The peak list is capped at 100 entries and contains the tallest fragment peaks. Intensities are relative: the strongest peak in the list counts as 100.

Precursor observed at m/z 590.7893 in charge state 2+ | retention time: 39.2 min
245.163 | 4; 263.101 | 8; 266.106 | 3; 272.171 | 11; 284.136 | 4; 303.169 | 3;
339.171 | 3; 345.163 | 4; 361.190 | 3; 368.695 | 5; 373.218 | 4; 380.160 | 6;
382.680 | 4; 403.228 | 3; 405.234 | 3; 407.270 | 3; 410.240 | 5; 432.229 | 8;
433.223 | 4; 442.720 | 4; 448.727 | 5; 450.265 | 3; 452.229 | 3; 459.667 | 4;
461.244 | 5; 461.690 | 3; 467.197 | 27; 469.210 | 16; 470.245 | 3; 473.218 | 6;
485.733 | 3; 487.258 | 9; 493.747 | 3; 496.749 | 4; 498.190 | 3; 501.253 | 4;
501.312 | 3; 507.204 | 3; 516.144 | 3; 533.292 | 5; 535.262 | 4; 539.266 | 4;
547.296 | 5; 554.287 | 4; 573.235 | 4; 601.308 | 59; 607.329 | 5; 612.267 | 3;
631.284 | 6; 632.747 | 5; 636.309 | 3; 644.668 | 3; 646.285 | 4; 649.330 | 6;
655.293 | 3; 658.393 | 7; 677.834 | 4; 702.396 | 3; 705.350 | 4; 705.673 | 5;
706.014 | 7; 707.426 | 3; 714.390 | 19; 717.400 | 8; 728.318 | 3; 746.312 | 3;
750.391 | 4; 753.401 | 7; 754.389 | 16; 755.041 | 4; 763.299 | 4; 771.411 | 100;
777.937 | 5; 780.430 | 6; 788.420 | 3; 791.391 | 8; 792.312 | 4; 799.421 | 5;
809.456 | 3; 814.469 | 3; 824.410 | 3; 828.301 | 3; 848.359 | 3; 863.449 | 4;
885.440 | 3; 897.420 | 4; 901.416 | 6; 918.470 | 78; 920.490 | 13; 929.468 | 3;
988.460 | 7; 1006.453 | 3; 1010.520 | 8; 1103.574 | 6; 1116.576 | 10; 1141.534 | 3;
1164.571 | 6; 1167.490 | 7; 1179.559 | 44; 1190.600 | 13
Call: DFFGLNNTPR, 99%
Molecular formula: C53H77N15O16
Calculated mass: 1179.5673 Da
Intensity explained: 44%
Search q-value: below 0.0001
Precursor neutral mass: 1179.564 Da
Assigned peaks:
263.10,b_2
272.17,y_2
373.22,y_3
467.20,b_4
470.25,y_4-NH3
487.26,y_4
601.31,y_5
714.39,y_6
753.40,y_7-H2O
754.39,y_7-NH3
771.41,y_7
918.47,y_8
988.46,b_9-H2O
1006.45,b_9

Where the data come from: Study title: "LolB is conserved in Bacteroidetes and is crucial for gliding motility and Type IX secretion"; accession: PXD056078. Sample species: Flavobacterium johnsoniae. The enzyme used for digestion was trypsin. Acquired on timsTOF Pro.